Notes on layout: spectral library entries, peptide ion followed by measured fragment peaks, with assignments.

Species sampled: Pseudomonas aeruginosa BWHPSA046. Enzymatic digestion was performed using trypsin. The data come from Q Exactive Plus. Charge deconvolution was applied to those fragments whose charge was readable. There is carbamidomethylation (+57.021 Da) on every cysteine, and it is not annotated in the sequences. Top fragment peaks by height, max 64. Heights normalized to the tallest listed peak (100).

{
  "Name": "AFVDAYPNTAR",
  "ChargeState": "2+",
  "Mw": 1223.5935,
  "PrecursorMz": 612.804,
  "mz": [86.097,110.071,112.088,120.081,127.087,129.102,134.635,136.076,149.046,150.691,157.133,159.078,167.056,175.120,175.796,185.130,191.118,201.124,202.082,219.113,219.149,221.085,221.865,235.075,239.073,239.095,241.092,285.010,286.141,287.007,299.061,301.061,312.743,336.597,345.225,355.068,357.067,362.171,375.078,417.033,418.994,420.994,532.955,558.298,574.342,580.308,721.361,722.353,759.399,762.391,792.396,803.846,870.502,889.441,907.424,928.774,1006.490],
  "height": [23,16,2,23,6,6,2,15,3,3,3,4,7,12,2,4,29,4,2,29,7,7,3,5,1,18,7,17,6,9,26,14,2,2,5,96,100,3,8,6,3,7,3,50,4,3,12,4,5,4,23,3,3,8,46,3,16],
  "assignment": ["","","immonium R-NH3","immonium F","","","","immonium Y","","","","","","y_1","","","a_2","","","b_2","","","","","","","","","internal-VDA","","","","","","","","","internal-FVD","","","","","","y_5","","","y_6","","","","y_7","","","","y_8","","y_9"]
}
Reliability: 99%

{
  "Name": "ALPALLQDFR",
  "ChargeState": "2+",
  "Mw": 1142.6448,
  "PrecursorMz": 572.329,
  "mz": [84.045,84.081,86.097,89.061,101.072,102.056,110.072,120.081,127.086,129.067,129.102,130.065,130.087,136.076,141.102,143.118,147.113,157.133,158.093,159.078,159.092,169.097,169.134,173.129,175.119,183.150,185.128,187.144,197.129,199.181,200.139,201.124,213.087,215.139,227.175,229.119,235.107,242.187,254.150,272.164,282.181,322.187,326.172,389.219,482.310,563.313,565.277,631.377,638.352,678.356,686.400,744.458,757.436,776.429,791.441,862.475,872.480,873.498,957.552,958.541,959.531,960.523,974.548,1045.587],
  "height": [13,22,100,5,6,7,11,39,22,4,25,7,5,22,30,12,8,30,5,4,12,40,5,7,31,8,15,5,5,8,4,9,4,5,14,7,5,6,5,6,18,34,5,6,6,11,21,6,4,28,18,7,21,17,31,27,6,11,4,4,58,13,17,9],
  "assignment": ["immonium Q-NH3","","immonium L/I","","immonium Q","","","immonium F","","","","","","","internal-PA-CO","","","a_2","y_1-NH3","","","internal-PA","","","y_1","","b_2","","","internal-LL-CO","","","","","internal-LL","","","","","","b_3","y_2","","","","","y_4","","internal-PALLQD","y_5","","","","","y_6","y_7","","","","","y_8","","",""]
}
Reliability: 99%

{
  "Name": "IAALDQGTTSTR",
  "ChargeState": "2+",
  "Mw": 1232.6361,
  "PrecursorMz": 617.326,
  "mz": [86.097,87.056,101.071,102.056,110.072,115.051,120.081,127.087,129.103,130.086,136.075,147.113,157.133,158.093,159.076,173.129,175.107,175.119,183.114,185.129,197.130,204.134,210.938,215.139,226.118,232.140,246.155,254.114,256.165,289.161,300.155,303.176,357.176,403.207,448.785,489.232,560.279,573.643,622.313,633.327,659.344,729.348,733.353,746.402,750.373,790.379,827.361,831.399,848.396,855.399,860.427,861.416,865.401,906.422,924.411,974.475,978.467,1014.464,1049.516,1159.502],
  "height": [100,16,7,6,30,6,31,89,33,22,53,13,29,16,16,10,18,30,6,62,6,6,6,8,6,15,8,12,49,10,16,12,10,10,6,7,32,8,19,11,7,8,7,6,28,6,11,6,11,7,9,14,75,8,29,7,13,27,39,7],
  "assignment": ["immonium L/I","","immonium Q","","","","","","","","","","a_2","y_1-NH3","","","","y_1","","b_2","","","","","","","","","b_3","","internal-ALD","","internal-LDQ","","","","","","y_6","","","","y_7-NH3","","y_7","","","","","","","","y_8","","","","","","y_10",""]
}
Reliability: 99%

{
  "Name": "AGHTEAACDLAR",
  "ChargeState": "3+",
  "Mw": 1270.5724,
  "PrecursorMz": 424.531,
  "mz": [88.040,102.056,110.072,111.056,112.088,115.088,120.081,127.087,129.103,133.043,136.076,139.050,143.118,147.113,153.066,158.092,158.964,175.119,181.061,185.166,198.089,200.140,246.157,260.118,266.126,268.628,281.119,312.179,337.128,338.182,351.126,359.241,363.683,367.826,371.485,384.224,415.729,417.147,440.197,453.209,474.267,495.711,504.228,522.230,544.205,549.244,567.252,578.257,582.255,583.389,621.298,633.317,634.306,638.288,653.240,690.275,691.307,712.426,786.383,846.493,991.420,1145.489,1153.450,1170.475],
  "height": [12,9,20,3,5,3,6,7,5,13,13,16,4,6,5,7,3,26,10,12,5,7,11,6,4,6,20,9,7,100,5,15,3,4,3,5,11,3,4,41,24,16,3,4,16,4,11,7,16,3,6,7,27,7,3,8,6,4,5,59,28,15,17,20],
  "assignment": ["immonium D","immonium E","immonium H","b_2-H2O","immonium R-NH3","","","","","immonium C(cam)","","","","","","y_1-NH3","","y_1","","","","","y_2","","b_3","","","","","","","y_3","","","","","","","","y_8++","y_4","","","","","b_11++","b_6","","","","","","y_5","b_7","","","","","","","","","",""]
}
Reliability: 99%

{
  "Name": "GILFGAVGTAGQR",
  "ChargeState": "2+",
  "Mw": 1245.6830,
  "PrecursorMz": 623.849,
  "mz": [86.097,110.072,119.322,120.081,127.087,129.102,136.076,143.082,143.118,154.464,167.057,167.094,171.113,175.119,184.073,195.733,197.129,201.123,202.084,230.077,233.164,261.161,284.198,288.206,318.182,339.499,343.162,372.038,446.415,468.178,474.271,492.282,530.791,534.971,545.339,566.807,589.308,632.375,688.370,704.363,745.464,799.399,816.427,832.489,930.439,932.463,963.504,1076.575,1245.577,1245.730],
  "height": [100,12,6,30,28,58,14,6,24,5,7,6,26,34,6,6,7,7,10,15,16,7,27,6,6,6,7,6,6,9,10,6,9,19,15,10,73,35,43,8,11,7,90,49,18,29,66,8,28,35],
  "assignment": ["immonium L/I","","","immonium F","","","","","a_2","","","","b_2","y_1","","","","","","","internal-LF-CO","internal-LF","b_3","","internal-LFG","","","","","","","","","","","","y_6","","y_7","","","y_9-NH3","y_9","","","","y_10","y_11","",""]
}
Reliability: 99%

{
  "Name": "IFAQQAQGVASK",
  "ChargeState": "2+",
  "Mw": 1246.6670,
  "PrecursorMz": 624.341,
  "mz": [97.835,101.072,110.072,120.081,129.103,132.077,136.076,145.061,167.055,175.119,200.102,200.139,203.103,216.135,228.134,233.165,234.145,261.160,272.171,305.183,328.163,328.234,331.203,332.195,449.742,461.275,536.968,537.527,585.308,660.364,721.958,771.400,779.307,788.426,841.376,892.381,899.448,916.480,987.526,988.516,1005.470],
  "height": [8,24,30,62,30,9,14,8,8,24,16,9,8,9,7,100,20,62,9,21,12,11,8,14,14,23,9,10,9,47,9,19,8,25,8,51,10,26,76,21,9],
  "assignment": ["","immonium Q","","immonium F","y_1-H2O","","","","","","internal-AQ","","","y_2-H2O","internal-GVA","a_2","y_2","b_2","","y_3","internal-AQQ","","","b_3","y_9-H2O++","y_5","","","","y_7","","y_8-NH3","","y_8","","","y_9-NH3","y_9","y_10","",""]
}
Reliability: 99%